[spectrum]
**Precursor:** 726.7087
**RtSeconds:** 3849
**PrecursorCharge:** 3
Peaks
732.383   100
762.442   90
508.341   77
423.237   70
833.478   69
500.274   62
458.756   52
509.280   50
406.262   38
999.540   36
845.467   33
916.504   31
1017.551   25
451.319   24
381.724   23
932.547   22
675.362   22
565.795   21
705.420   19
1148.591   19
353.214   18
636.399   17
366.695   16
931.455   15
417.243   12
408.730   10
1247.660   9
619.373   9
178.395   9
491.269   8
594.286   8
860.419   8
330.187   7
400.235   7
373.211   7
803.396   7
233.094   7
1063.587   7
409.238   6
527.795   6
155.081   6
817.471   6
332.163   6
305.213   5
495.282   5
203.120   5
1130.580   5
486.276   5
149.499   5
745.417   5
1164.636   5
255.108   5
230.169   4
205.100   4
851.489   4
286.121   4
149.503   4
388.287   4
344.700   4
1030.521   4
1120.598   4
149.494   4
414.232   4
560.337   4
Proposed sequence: (tmtpro)-TPGDGLATMVAGS(ph)QGK(tmtpro) (near certain)
Modified residues: a TMTpro tag on the N-terminus, phosphorylation on S13 and a TMTpro tag on K16; Theoretical neutral mass: 2177.1049 Da; Precursor error: -0.3 ppm; Protein match: Peroxynitrite isomerase THAP4 (THAP4, Q8WY91); Organism: Homo sapiens; Order taken from the database: P2-G3
Peak assignments: 451.319 [y1]; 508.341 [y2]; 636.399 [y3]; 803.396 [y4]; 860.419 [y5]; 931.455 [y6]; 1030.521 [y7]; 406.262 [b1]; 560.337 [b3]; 675.362 [b4]; 732.383 [b5]; 845.467 [b6]; 916.504 [b7]; 1017.551 [b8]; 1148.591 [b9]; 1247.660 [b10]; 619.373 [y3-NH3]; 705.420 [y4-H3PO4]; 353.214 [y4-H3PO4^2+]; 762.442 [y5-H3PO4]; 381.724 [y5-H3PO4^2+]; 833.478 [y6-H3PO4]; 417.243 [y6-H3PO4^2+]; 932.547 [y7-H3PO4]; 1063.587 [y8-H3PO4]; 1164.636 [y9-H3PO4]; 999.540 [b8-H2O]; 1130.580 [b9-H2O]; 817.471 [a6]; 1120.598 [a9]; 155.081 [internal PG]; 205.100 [internal TM-CO]; 233.094 [internal TM]; 332.163 [internal TMV]; 305.213 [intact tag]

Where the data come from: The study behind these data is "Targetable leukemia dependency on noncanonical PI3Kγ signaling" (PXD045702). The biological source of the sample is Homo sapiens. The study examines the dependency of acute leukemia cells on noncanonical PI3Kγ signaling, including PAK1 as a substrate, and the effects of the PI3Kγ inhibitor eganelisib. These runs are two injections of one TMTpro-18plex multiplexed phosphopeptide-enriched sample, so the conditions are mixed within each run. Urea lysis, reduction/alkylation, LysC/trypsin digestion, TMTpro-18plex labelling, Fe-NTA phosphopeptide enrichment (mini-phos), StageTip desalting; nanoLC on Accucore C18 column, Orbitrap Fusion Lumos with FAIMSpro, high-resolution MS2. Enzyme used for proteolysis: trypsin. Setup: Orbitrap Fusion Lumos, HCD.